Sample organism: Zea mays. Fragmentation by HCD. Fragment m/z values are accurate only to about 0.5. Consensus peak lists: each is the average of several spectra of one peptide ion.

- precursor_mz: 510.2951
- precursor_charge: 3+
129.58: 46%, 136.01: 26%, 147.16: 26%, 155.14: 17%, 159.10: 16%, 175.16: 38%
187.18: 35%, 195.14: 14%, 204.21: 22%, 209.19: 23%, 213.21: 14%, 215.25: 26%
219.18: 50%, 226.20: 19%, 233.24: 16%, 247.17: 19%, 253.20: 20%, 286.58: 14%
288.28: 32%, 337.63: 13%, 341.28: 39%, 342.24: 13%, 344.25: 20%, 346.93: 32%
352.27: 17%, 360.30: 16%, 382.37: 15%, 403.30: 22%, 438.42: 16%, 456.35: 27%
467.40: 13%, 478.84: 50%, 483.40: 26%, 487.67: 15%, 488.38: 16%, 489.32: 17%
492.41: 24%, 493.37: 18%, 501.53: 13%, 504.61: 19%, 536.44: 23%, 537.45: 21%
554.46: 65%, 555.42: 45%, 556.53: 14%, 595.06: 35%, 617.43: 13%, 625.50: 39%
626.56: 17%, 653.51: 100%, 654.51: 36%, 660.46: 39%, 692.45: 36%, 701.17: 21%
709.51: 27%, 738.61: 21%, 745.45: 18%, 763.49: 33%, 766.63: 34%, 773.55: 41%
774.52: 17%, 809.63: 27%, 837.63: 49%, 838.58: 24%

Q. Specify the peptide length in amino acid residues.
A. Number of residues: 14.

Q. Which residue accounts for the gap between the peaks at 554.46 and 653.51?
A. Observed difference: 99.05. Matching residue: valine (V). Residue mass: 99.07.

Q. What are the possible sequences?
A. IRNVAVIAHVDHGK
Confidence: almost certain

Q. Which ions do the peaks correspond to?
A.
| m/z | ion |
|---|---|
| 147.16 | y1 |
| 204.21 | y2 |
| 341.28 | y3 |
| 346.93 | y6^2+ |
| 382.37 | y7^2+ |
| 456.35 | y4 |
| 483.40 | b4 |
| 504.61 | p-H2O^3+ |
| 536.44 | b5-H2O |
| 554.46 | b5 |
| 555.42 | y5 |
| 556.53 | y5 13C |
| 595.06 | b11^2+ |
| 653.51 | b6 |
| 654.51 | b6 13C |
| 692.45 | y6 |
| 763.49 | y7 |
| 766.63 | b7 |
| 837.63 | b8 |
| 838.58 | b8 13C |

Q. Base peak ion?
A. m/z: 653.51 | Ion: b6 | Description: the first 6 residues (IRNVAV), charge 1+